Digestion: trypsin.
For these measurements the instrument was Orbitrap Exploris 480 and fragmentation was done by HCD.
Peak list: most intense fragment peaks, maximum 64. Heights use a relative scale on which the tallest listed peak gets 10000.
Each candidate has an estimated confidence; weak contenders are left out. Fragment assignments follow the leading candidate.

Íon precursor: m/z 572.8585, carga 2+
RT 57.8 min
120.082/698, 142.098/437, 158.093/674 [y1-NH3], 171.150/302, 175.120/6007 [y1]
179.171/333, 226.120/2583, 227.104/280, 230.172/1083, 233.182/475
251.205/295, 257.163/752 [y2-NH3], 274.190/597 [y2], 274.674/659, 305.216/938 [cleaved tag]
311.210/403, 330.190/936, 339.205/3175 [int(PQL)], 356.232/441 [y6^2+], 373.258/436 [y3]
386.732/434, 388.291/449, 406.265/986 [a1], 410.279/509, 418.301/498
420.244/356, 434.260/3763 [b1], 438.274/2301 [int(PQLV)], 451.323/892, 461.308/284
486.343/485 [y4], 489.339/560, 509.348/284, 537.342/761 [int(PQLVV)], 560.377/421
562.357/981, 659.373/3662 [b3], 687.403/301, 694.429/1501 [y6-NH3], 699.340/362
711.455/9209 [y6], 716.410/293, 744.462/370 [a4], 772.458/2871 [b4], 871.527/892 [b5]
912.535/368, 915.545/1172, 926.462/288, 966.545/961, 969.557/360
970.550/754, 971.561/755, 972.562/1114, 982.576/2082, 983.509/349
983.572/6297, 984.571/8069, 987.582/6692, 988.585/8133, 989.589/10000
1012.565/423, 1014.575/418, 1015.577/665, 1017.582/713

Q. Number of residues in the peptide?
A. Its length is 7 residues.

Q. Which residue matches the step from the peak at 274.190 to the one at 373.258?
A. The observed gap, 99.068, agrees with the residue mass of valine (V), 99.068.

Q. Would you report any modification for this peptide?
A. Yes, a TMTpro tag on the N-terminus.

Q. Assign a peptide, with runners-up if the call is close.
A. [TMTpro]-EPQLVVR
Confidence in the match: confident